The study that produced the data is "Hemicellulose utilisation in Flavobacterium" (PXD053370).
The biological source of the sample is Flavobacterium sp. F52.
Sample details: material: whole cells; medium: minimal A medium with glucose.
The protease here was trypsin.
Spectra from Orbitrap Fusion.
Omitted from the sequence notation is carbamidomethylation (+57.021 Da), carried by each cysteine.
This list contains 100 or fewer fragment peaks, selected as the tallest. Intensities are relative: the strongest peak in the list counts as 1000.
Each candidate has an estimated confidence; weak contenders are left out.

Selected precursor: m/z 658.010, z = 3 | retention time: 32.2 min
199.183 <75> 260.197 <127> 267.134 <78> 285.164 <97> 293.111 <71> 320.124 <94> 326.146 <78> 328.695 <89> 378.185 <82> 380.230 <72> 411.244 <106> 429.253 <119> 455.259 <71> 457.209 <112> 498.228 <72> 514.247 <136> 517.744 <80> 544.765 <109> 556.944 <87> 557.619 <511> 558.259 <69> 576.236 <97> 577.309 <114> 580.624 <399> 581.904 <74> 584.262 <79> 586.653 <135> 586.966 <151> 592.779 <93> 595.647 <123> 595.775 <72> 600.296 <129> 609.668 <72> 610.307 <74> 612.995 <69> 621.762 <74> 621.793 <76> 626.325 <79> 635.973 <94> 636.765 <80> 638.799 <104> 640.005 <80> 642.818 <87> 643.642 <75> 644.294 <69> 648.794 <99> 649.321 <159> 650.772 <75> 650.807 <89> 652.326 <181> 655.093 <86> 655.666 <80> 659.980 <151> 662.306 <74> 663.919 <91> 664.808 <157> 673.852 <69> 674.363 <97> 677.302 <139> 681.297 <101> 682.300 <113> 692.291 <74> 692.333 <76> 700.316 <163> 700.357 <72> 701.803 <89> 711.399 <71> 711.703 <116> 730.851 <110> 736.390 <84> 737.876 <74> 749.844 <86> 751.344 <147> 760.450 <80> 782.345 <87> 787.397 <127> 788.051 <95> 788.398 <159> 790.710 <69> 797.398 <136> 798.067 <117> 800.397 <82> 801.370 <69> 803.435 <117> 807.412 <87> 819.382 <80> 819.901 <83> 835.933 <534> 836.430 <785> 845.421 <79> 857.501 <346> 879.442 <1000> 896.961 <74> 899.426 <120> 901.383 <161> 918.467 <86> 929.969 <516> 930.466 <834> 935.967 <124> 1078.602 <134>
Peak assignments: 260.20 = y2 +IK, 760.45 = y7, 857.50 = y8 +P, 429.25 = y8^2+, 730.85 = y13^2+, 787.40 = y14^2+ +I, 835.93 = y15^2+ +P, 557.62 = y15^3+, 879.44 = y16^2+ +S, 929.97 = y17^2+ +T, 558.26 = b10^2+, 652.33 = parent-NH3^3+, 457.21 = internal PIDM, 836.43 = y15^2+ 13C, 930.47 = y17^2+ 13C
Call: ITSPIDMHGYPTTQAVIK
Estimated confidence: probable
Also possible: none
Modified residues: none
Molecular formula: C88H142N22O27S
Bonds covered: 8 of 17
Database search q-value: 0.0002
From protein: ADP-ribosylation/Crystallin J1 (NU08_1737, A0A444W0P6)